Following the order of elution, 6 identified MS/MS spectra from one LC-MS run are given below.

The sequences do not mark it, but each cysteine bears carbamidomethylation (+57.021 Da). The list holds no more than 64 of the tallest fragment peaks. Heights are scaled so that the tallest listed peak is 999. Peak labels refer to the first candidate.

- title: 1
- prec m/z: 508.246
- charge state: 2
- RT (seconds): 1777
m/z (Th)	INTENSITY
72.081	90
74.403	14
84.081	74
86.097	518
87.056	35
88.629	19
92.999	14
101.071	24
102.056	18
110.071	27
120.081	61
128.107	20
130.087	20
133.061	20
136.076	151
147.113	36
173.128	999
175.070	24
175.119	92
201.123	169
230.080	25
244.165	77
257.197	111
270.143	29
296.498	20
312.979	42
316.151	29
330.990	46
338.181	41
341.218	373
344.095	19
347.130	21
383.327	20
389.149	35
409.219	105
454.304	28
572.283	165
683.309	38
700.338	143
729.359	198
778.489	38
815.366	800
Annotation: 175.119 is y1 | 338.181 is y2 | 409.219 is y3 | 572.283 is y4 | 700.338 is y5 | 815.366 is y6 | 201.123 is b2 | 316.151 is b3 | 683.309 is y5-NH3 | 173.128 is a2 | 86.097 is imm. L/I | 101.071 is imm. Q | 136.076 is imm. Y
Putative peptide: SIDQYAYR
Posterior probability: 99%
Monoisotopic mass: 1014.4771 Da | Observed mass: 1014.477 Da

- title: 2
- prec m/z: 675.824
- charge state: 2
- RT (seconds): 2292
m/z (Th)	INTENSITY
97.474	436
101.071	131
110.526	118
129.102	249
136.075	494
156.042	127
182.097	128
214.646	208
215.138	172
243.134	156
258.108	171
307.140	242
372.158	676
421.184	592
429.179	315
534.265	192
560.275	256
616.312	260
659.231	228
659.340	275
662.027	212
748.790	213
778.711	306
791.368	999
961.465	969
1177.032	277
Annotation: 307.140 is y2 | 421.184 is y3 | 534.265 is y4 | 791.368 is y6 | 961.465 is y8 | 243.134 is b2 | 560.275 is b5 | 129.102 is y1-H2O | 372.158 is b3-H2O | 429.179 is b4-H2O | 215.138 is a2 | 258.108 is int. EQ | 101.071 is imm. Q
Putative peptide: ELM[Oxidation]GIEQINCK
Posterior probability: 99%
Monoisotopic mass: 1349.6319 Da | Observed mass: 1349.633 Da

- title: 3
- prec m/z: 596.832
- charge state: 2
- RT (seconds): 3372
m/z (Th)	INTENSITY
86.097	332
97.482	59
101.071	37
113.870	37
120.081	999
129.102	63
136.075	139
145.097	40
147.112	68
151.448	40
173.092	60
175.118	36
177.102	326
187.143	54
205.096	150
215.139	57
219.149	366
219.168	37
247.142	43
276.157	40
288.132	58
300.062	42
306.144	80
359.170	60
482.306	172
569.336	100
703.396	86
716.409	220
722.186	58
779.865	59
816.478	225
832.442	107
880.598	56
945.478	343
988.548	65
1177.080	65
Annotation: 147.112 is y1 | 276.157 is y2 | 703.396 is y6 | 816.478 is y7 | 205.096 is b2 | 306.144 is b3 | 129.102 is y1-H2O | 288.132 is b3-H2O | 359.170 is b4-H2O | 177.102 is a2 | 145.097 is int. TA-CO | 173.092 is int. TA | 187.143 is int. TL-CO | 215.139 is int. TL | 86.097 is imm. L/I | 120.081 is imm. F
Putative peptide: GFTALNTLVEK
Posterior probability: 99%
Monoisotopic mass: 1191.6499 Da | Observed mass: 1191.649 Da

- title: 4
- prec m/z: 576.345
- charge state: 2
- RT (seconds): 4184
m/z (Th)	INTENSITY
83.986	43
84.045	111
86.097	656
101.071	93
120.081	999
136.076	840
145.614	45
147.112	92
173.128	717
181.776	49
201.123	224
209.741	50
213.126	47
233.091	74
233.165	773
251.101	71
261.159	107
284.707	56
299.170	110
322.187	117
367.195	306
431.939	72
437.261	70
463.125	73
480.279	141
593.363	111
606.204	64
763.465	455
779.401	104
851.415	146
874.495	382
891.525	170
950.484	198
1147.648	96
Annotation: 147.112 is y1 | 367.195 is y3 | 480.279 is y4 | 593.363 is y5 | 763.465 is y7 | 891.525 is y8 | 261.159 is b2 | 874.495 is y8-NH3 | 233.165 is a2 | 299.170 is int. LQG | 84.045 is imm. Q-NH3 | 86.097 is imm. L/I | 101.071 is imm. Q | 120.081 is imm. F | 136.076 is imm. Y
Putative peptide: FLQGILIGYK
Posterior probability: 99%
Monoisotopic mass: 1150.6750 Da | Observed mass: 1150.675 Da

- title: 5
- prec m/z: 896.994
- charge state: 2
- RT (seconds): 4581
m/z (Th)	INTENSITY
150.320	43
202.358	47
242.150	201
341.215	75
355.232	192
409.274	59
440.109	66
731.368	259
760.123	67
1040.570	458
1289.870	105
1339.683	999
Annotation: 731.368 is y7 | 1040.570 is y10 | 1339.683 is y13 | 242.150 is b3 | 355.232 is b4
Putative peptide: AGIIVPSDPLVPIDSSGR
Posterior probability: 90%
Monoisotopic mass: 1791.9731 Da | Observed mass: 1791.973 Da

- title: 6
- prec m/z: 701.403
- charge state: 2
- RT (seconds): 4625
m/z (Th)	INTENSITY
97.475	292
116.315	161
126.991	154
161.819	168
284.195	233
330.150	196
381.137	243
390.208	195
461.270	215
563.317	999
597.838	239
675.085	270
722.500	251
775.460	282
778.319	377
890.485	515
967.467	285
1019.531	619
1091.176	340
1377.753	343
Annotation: 563.317 is y5 | 775.460 is y7 | 890.485 is y8 | 1019.531 is y9 | 284.195 is b3
Putative peptide: LGIVEDVIPATFK
Posterior probability: 90%
Monoisotopic mass: 1400.7915 Da | Observed mass: 1400.791 Da

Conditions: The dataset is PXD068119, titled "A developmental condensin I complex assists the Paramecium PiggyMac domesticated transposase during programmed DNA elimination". The biological material was derived from Paramecium tetraurelia. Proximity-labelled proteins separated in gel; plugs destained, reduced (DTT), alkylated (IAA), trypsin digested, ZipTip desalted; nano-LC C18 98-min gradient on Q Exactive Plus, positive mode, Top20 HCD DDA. Proteins were cut into peptides with trypsin.